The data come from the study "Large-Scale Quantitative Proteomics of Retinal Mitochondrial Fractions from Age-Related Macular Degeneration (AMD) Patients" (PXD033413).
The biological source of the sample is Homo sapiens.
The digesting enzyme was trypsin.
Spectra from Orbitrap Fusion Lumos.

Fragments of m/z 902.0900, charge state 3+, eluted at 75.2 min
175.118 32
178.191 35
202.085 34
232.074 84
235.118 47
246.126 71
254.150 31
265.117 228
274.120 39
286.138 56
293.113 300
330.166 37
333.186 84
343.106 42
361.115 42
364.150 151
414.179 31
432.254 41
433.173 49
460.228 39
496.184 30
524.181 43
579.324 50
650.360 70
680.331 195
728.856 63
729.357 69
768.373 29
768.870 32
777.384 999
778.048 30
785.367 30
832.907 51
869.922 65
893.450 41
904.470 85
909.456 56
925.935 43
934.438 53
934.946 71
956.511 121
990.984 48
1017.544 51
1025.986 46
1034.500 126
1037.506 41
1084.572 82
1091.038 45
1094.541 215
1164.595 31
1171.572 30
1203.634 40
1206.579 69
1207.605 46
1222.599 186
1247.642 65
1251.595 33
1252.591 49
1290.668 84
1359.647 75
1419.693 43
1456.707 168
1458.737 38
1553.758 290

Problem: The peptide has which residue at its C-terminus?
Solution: R (arginine).

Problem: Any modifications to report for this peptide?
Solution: Yes: carbamidomethylation on C4 and carbamidomethylation on C17.

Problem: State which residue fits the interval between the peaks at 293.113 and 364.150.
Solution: The gap equals 71.037 and corresponds to alanine (A), which has a residue mass of 71.037.

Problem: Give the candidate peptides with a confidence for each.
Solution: YEAC(cam)LSLEGQPPHQGQC(cam)VAFVTGR (confidence 99%)

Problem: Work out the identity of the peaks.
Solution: 777.384 (y14 2+) | 293.113 (b2) | 1553.758 (y14) | 265.117 (a2) | 1094.541 (y10) | 680.331 (y12 2+) | 1222.599 (y11) | 1456.707 (y13) | 364.150 (b3) | 1034.500 (y19 2+) | 333.186 (y3) | 232.074 (int(AC(cam))) | 1359.647 (y12) | 246.126 (int(C(cam)L-CO)) | 934.946 (y17 2+ M+1) | 650.360 (y6) | 1206.579 (y22 2+) | 729.357 (y13 2+ M+1) | 869.922 (y16 2+) | 728.856 (y13 2+) | 909.456 (y8) | 934.438 (y17 2+) | 832.907 (y15-NH3 2+) | 579.324 (y5) | 990.984 (y18 2+) | 235.118 (int(PH)) | 1025.986 (y19-NH3 2+) | 1091.038 (y20 2+) | 524.181 (b4) | 925.935 (y17-NH3 2+) | 343.106 (int(EAC(cam)-H2O)) | 361.115 (int(EAC(cam))) | 432.254 (y4) | 1037.506 (y9) | 274.120 (int(C(cam)L)) | 460.228 (int(QPPH)) | 330.166 (int(SLE)) | 175.118 (y1) | 768.870 (y14-NH3 2+) | 496.184 (a4) | 768.373 (y14-H2O 2+)
Looks chimeric with: ADVVESWIGEKENSLK (2+, m/z 902.46): 286.138 (b3) | 904.470 (y8) | 1203.634 (y10) | 1290.668 (y11)